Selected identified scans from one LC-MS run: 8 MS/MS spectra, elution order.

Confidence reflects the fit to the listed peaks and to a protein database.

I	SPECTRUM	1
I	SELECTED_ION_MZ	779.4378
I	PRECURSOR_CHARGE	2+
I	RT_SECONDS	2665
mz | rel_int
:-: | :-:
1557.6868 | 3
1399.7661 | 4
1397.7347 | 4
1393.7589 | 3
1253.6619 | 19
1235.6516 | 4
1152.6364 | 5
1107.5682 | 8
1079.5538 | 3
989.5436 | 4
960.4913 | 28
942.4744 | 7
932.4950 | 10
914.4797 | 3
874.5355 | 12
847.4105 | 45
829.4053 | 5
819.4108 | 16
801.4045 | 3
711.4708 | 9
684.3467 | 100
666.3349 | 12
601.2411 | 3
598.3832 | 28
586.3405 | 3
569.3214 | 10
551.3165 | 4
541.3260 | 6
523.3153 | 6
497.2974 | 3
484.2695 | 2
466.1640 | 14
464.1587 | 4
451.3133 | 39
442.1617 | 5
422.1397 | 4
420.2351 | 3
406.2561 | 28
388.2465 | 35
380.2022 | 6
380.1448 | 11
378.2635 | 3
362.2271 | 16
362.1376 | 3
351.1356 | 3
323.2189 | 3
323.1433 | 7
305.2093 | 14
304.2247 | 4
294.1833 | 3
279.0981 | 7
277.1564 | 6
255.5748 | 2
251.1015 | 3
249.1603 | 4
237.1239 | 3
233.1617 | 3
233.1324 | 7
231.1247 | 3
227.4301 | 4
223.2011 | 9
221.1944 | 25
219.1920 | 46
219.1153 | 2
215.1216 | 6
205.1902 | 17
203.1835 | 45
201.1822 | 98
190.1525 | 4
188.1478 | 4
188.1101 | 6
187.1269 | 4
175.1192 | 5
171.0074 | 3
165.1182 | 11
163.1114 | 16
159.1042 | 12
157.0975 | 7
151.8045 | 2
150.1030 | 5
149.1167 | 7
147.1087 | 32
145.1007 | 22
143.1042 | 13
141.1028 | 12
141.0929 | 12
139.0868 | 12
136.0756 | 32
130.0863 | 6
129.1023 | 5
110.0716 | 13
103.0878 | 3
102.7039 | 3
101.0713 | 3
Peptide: [iTRAQ8plex]-TYDYLFK[iTRAQ8plex] (almost certain, 99%)
Explained peaks: 136.0756: immonium Y, 305.2093: cleaved tag, 378.2635: a1, 406.2561: b1, 442.1617: YDY internal, 451.3133: y1, 541.3260: a2, 551.3165: b2-H2O, 569.3214: b2, 598.3832: y2, 666.3349: b3-H2O, 684.3467: b3, 711.4708: y3, 819.4108: a4, 829.4053: b4-H2O, 847.4105: b4, 874.5355: y4, 932.4950: a5, 942.4744: b5-H2O, 960.4913: b5, 989.5436: y5, 1107.5682: b6, 1152.6364: y6

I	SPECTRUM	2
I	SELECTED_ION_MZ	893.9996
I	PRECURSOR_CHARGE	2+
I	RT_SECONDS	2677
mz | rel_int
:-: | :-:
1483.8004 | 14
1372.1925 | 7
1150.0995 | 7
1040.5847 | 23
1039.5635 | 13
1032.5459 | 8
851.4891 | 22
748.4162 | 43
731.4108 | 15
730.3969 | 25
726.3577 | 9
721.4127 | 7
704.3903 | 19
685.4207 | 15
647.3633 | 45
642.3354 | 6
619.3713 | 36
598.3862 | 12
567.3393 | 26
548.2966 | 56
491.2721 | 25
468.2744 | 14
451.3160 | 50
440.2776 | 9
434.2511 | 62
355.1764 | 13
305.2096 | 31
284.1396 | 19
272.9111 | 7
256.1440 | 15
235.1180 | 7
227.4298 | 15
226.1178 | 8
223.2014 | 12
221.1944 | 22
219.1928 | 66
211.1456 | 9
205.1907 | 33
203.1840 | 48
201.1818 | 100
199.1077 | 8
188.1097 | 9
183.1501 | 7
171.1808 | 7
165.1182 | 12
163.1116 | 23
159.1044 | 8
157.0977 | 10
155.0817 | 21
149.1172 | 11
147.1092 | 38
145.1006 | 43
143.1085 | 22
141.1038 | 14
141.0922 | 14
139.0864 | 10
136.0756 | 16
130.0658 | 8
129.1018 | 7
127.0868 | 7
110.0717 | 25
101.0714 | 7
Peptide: [iTRAQ8plex]-EGGVTPWASFK[iTRAQ8plex] (almost certain, 99%)
Explained peaks: 305.2096: cleaved tag, 355.1764: PWA internal, 434.2511: b1, 451.3160: y1, 491.2721: b2, 548.2966: b3, 598.3862: y2, 619.3713: a4, 647.3633: b4, 685.4207: y3, 730.3969: b5-H2O, 748.4162: b5

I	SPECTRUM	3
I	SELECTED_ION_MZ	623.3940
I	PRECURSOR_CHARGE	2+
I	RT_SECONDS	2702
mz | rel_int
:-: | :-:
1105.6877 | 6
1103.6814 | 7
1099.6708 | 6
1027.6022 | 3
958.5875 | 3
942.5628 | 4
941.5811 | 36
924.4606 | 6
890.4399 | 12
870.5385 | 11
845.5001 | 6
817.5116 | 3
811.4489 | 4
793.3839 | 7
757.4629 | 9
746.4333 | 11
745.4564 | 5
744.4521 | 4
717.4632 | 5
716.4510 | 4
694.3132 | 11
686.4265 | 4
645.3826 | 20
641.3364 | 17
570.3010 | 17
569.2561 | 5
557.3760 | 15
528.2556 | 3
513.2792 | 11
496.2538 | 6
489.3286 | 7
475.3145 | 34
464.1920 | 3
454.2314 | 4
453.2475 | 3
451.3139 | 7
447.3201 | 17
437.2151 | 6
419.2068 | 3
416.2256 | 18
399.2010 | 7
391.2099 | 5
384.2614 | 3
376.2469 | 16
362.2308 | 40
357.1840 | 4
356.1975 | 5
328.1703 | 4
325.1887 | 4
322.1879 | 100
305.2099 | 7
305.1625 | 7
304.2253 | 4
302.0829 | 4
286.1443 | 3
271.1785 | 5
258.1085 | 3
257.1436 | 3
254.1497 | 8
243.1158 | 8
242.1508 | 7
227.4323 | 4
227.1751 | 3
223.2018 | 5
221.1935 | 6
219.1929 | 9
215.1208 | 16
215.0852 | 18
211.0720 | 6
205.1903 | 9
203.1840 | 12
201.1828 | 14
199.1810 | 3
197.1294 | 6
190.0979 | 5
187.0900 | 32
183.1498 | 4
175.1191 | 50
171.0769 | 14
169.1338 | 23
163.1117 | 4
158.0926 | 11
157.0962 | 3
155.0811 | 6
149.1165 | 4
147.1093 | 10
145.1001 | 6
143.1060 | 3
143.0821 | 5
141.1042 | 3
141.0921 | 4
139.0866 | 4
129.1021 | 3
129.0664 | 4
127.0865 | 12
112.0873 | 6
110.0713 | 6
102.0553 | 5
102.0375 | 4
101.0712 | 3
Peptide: [iTRAQ8plex]-ALAEGVLLR (almost certain, 99%)
Explained peaks: 102.0553: immonium E, 112.0873: immonium R-NH3, 158.0926: y1-NH3, 175.1191: y1, 271.1785: y2-NH3, 305.2099: cleaved tag, 376.2469: b1, 384.2614: y3-NH3, 489.3286: b2, 557.3760: y5, 686.4265: y6, 746.4333: b5, 757.4629: y7, 817.5116: a6, 845.5001: b6, 870.5385: y8, 958.5875: b7

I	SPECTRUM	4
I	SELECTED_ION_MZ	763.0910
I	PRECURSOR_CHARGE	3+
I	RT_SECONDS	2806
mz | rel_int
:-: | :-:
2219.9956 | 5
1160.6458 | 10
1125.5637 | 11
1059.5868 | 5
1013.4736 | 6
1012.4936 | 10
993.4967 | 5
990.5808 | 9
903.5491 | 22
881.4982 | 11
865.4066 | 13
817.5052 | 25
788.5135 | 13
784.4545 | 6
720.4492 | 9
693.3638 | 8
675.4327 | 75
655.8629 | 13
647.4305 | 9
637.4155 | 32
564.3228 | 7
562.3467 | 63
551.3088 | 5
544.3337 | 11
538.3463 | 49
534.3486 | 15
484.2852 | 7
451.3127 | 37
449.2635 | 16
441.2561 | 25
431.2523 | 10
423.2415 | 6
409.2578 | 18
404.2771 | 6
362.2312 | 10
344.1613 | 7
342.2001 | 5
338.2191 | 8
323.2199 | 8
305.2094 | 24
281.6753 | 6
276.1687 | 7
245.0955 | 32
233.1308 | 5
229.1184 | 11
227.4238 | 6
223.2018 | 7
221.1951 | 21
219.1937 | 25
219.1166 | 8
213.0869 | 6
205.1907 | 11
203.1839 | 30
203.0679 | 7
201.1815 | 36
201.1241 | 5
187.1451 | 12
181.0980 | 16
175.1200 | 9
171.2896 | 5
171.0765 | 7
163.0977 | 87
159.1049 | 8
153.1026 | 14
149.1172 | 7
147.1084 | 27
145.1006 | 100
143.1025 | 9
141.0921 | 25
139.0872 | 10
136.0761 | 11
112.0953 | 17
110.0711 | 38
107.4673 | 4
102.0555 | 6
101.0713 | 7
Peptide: [iTRAQ8plex]-GSLLIDSSTIDPM[Oxidation]VSK[iTRAQ8plex] (almost certain, 99%)
Explained peaks: 305.2094: cleaved tag, 342.2001: LID internal, 344.1613: PM[Oxidation]V internal, 362.2312: b1, 409.2578: y5-CH4SO²⁺, 431.2523: b2-H2O, 441.2561: y5²⁺, 449.2635: b2, 451.3127: y1, 534.3486: a3, 538.3463: y2, 544.3337: b3-H2O, 562.3467: b3, 637.4155: y3, 675.4327: b4, 720.4492: y4-CH4SO, 784.4545: y4, 788.5135: b5, 817.5052: y5-CH4SO, 881.4982: y5, 903.5491: b6, 990.5808: b7, 1059.5868: b8-H2O, 1160.6458: b9-H2O

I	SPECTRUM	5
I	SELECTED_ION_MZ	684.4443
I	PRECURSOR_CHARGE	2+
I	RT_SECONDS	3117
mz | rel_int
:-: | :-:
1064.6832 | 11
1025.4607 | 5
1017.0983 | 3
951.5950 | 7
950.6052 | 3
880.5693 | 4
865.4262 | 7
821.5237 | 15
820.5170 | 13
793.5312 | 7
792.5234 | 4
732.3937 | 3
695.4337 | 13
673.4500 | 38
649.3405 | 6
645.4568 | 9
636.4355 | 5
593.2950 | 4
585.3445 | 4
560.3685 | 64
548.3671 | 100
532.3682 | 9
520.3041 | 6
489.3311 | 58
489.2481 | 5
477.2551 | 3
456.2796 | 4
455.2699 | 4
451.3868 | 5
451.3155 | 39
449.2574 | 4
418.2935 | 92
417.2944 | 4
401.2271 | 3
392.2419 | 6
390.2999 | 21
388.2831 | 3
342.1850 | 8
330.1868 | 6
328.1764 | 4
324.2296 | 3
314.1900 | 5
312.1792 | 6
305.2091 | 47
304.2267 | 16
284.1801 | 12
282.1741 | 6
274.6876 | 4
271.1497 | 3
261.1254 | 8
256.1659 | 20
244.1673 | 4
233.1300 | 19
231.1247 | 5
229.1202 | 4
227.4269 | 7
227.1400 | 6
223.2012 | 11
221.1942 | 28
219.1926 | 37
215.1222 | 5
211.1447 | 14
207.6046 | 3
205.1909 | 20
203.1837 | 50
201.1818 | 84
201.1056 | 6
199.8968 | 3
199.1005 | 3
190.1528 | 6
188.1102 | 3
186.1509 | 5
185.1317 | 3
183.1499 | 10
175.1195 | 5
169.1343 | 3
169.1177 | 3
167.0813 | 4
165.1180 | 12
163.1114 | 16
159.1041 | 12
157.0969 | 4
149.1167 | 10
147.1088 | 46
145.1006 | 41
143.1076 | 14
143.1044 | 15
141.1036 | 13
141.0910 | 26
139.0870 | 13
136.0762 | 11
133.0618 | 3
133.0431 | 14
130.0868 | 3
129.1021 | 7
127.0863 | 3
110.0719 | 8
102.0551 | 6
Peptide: [iTRAQ8plex]-IAALFPK[iTRAQ8plex] (almost certain, 98%)
Explained peaks: 256.1659: AAL internal, 305.2091: cleaved tag, 390.2999: a1, 418.2935: b1, 451.3155: y1, 489.3311: b2, 532.3682: a3, 548.3671: y2, 560.3685: b3, 645.4568: a4, 673.4500: b4, 695.4337: y3, 792.5234: a5, 820.5170: b5

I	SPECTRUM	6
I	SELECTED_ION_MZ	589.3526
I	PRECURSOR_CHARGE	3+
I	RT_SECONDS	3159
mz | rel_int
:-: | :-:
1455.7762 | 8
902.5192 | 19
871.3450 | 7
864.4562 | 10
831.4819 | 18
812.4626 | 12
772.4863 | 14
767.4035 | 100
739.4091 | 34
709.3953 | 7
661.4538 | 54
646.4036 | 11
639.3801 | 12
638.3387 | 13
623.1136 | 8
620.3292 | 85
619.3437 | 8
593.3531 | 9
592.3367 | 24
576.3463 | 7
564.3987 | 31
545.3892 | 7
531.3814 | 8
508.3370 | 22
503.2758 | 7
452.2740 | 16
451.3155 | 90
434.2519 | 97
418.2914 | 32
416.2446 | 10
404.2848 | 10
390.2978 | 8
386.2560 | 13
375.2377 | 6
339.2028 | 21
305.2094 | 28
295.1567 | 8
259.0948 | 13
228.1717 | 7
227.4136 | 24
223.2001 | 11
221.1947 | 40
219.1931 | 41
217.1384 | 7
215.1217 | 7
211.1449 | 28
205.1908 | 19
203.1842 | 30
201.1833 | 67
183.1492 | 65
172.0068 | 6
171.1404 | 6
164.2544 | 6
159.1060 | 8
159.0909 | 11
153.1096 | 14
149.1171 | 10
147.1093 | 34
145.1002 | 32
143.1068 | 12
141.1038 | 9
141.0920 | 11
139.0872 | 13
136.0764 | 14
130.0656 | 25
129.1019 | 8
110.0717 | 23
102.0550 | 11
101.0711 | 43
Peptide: [iTRAQ8plex]-EWFPIQPLK[iTRAQ8plex] (highly likely, 95%)
Explained peaks: 101.0711: immonium Q, 102.0550: immonium E, 159.0909: immonium W, 305.2094: cleaved tag, 339.2028: PIQ internal, 434.2519: b1, 451.3155: y1, 564.3987: y2, 592.3367: a2, 620.3292: b2, 661.4538: y3, 739.4091: a3, 767.4035: b3, 772.4863: y4-NH3, 864.4562: b4

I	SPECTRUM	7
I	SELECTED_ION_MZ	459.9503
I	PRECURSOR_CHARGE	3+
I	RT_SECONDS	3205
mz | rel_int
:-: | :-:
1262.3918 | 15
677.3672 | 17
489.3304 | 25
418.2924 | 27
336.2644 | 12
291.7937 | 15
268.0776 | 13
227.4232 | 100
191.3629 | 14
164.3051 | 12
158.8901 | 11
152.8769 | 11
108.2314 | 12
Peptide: [iTRAQ8plex]-LAVLPYELR (highly likely, 90%)
Explained peaks: 418.2924: b1, 489.3304: b2, 677.3672: y5

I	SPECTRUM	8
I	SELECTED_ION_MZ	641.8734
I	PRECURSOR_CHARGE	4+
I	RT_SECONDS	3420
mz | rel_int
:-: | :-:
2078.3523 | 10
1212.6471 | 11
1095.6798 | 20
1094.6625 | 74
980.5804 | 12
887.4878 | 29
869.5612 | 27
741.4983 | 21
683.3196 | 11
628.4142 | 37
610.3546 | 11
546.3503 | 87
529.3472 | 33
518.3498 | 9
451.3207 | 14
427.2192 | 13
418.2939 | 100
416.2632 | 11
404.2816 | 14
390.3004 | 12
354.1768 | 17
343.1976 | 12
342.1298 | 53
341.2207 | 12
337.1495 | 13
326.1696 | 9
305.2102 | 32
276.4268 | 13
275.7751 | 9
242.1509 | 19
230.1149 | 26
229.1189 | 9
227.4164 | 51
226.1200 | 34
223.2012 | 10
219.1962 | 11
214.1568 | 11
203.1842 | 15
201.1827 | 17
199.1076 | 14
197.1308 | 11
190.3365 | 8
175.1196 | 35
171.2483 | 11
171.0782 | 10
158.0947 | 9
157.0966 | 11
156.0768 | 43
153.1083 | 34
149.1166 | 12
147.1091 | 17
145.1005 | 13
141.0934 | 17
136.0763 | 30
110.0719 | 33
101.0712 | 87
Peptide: [iTRAQ8plex]-LQPEDITQIQPQQLVLQLR (almost certain, 99%)
Explained peaks: 101.0712: immonium Q, 158.0947: y1-NH3, 175.1196: y1, 341.2207: QLV internal, 342.1298: PED internal, 343.1976: ITQ internal, 354.1768: QPQ internal, 390.3004: a1, 416.2632: y3, 418.2939: b1, 529.3472: y4, 546.3503: b2, 628.4142: y5, 741.4983: y6, 869.5612: y7, 887.4878: b5, 980.5804: y8-NH3, 1094.6625: y9, 1212.6471: b8-NH3

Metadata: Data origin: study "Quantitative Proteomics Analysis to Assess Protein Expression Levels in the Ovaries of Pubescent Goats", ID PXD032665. Sample origin: Capra hircus. Recorded for this sample: strain: Anhui white goat; material: ovary; itraq mix: prepubertal and pubertal ovaries. For digestion, trypsin was used. Data acquired on Q Exactive HF.